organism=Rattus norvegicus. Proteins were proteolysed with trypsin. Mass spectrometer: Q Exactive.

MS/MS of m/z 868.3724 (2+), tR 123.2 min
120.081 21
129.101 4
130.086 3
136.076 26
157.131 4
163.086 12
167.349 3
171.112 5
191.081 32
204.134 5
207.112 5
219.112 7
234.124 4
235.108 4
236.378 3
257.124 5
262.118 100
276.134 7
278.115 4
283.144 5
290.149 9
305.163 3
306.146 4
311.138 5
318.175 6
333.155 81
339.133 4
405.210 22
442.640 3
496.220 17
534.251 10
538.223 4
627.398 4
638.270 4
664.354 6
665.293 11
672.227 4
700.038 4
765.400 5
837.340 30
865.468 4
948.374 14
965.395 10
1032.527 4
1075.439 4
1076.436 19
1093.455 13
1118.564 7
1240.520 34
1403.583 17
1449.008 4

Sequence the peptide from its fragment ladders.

Precursor (2+) at m/z 868.3724: neutral mass 1734.730 Da.

y ions in order from the C-terminus, measured from water plus a proton (19.018):
y2 204.134: +185.116 = tentatively G + K, order unknown
y3 318.175: +114.041 = N
y4 405.210: +87.035 = S
y5 534.251: +129.041 = E
y6 665.293: +131.042 = M
y8 837.340: +172.047 = tentatively D + G, order unknown
y9 965.395: +128.055 = Q
y10 1093.455: +128.060 = Q
y11 1240.520: +147.065 = F
y12 1403.583: +163.063 = Y
From the final y ion to the full peptide (MH+): 332.15 = a gap (residues unknown)

For the b series, read from the N-terminus and start from a proton (1.007):
b1 191.081: +190.074 = F with the terminal +43.01
b2 262.118: +71.037 = A
b3 333.155: +71.037 = A
b4 496.220: +163.065 = Y

Combined: [Carbamyl]-FAAYFQQ[172.047]MESN[185.116]. These steps give only the mass of each gap.

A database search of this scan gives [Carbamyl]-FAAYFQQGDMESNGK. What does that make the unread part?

GD weighs 172.048, for the gap of 172.047.
GK weighs 185.116, for the gap of 185.116.
Peptide mass: 1734.731 Da (calculated).

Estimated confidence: 90%
Peaks accounted for: 204.134 = y2 +GK; 318.175 = y3 +N; 405.210 = y4 +S; 534.251 = y5 +E; 665.293 = y6 +M; 837.340 = y8 +GD; 965.395 = y9 +Q; 1093.455 = y10 +Q; 1240.520 = y11 +F; 1403.583 = y12 +Y; 191.081 = b1 +[Carbamyl]-F; 262.118 = b2 +A; 333.155 = b3 +A; 496.220 = b4 +Y; 129.101 = y1-H2O; 130.086 = y1-NH3; 948.374 = y9-NH3; 1075.439 = y10-H2O; 1076.436 = y10-NH3; 538.223 = y10-H2O 2+; 163.086 = a1; 234.124 = a2; 305.163 = a3; 207.112 = internal AY-CO; 235.108 = internal AY; 257.124 = internal QQ; 276.134 = internal FQ; 283.144 = internal YF-CO; 306.146 = internal AAY; 311.138 = internal YF; 120.081 = immonium F; 136.076 = immonium Y